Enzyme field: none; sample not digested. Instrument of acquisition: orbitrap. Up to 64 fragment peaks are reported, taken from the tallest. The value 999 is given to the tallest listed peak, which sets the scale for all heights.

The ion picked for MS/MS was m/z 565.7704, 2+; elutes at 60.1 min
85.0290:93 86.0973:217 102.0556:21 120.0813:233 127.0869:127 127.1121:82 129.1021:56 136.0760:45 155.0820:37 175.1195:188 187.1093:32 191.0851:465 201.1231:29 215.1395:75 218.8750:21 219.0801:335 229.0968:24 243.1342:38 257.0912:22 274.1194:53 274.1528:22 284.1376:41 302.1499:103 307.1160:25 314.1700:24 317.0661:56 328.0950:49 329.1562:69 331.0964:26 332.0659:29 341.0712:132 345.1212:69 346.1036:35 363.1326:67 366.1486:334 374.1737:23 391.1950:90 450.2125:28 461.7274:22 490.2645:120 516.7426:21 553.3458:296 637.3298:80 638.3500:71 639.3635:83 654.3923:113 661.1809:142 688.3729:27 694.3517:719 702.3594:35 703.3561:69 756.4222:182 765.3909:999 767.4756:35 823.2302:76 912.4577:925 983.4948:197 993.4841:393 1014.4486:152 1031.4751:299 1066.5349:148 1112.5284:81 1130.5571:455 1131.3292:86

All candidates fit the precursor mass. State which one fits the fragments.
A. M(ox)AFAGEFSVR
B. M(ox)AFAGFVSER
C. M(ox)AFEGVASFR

M(ox)AFAGFVSER, option B. Matched fragment ions of the b and y series: 8 for A, 10 for B and 6 for C.

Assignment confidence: 99%
Marked peaks:
102.0556	imm E
120.0813	imm F
155.0820	b2-CH4SO
175.1195	y1
187.1093	int(VS)
191.0851	a2
219.0801	b2
302.1499	b3-CH4SO
366.1486	b3
391.1950	y3
490.2645	y4
637.3298	y5
694.3517	y6
765.3909	y7
912.4577	y8
983.4948	y9